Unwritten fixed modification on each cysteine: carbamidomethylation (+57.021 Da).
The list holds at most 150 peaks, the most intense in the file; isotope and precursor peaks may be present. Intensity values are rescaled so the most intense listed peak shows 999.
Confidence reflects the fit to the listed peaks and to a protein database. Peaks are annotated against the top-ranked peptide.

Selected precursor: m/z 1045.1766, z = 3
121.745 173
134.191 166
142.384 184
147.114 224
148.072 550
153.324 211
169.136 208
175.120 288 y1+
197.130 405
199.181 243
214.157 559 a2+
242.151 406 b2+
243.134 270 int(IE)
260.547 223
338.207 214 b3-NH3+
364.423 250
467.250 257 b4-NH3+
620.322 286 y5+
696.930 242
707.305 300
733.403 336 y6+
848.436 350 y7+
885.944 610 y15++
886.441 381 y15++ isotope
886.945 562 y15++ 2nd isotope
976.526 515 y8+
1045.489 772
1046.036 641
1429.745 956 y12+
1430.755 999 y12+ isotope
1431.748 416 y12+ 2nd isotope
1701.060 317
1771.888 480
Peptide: QIIEQIEGGM(+15.99)FTPEDPDQLKDLSNMLR [fairly high]
PTMs: oxidation on M10
Molecular formula: C134H217N35O47S2
Calculated monoisotopic mass: 3132.5108 Da
Precursor error: -0.9 ppm
Matched intensity: 57%
Bonds covered: 8 of 26
From protein: Alpha-1,4 glucan phosphorylase (pygl-1, Q9N5U1)
Position in protein: 778-804
Measured neutral mass: 3132.508 Da
Residues the ladder does not order: Q1-I2, I3-T12, P13-D15, P16-L19, S23-L26

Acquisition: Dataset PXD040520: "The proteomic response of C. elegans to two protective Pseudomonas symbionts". Sample source (organism): Caenorhabditis elegans. Recorded for this sample: material: whole body; genotype: wild type; treatment: Pseudomonas lurida MYb11; time: 12 h post L4 (young adult); medium: peptone-free medium plates. Digestion of the proteins employed trypsin. Which instrument and fragmentation? Orbitrap Fusion Lumos and HCD.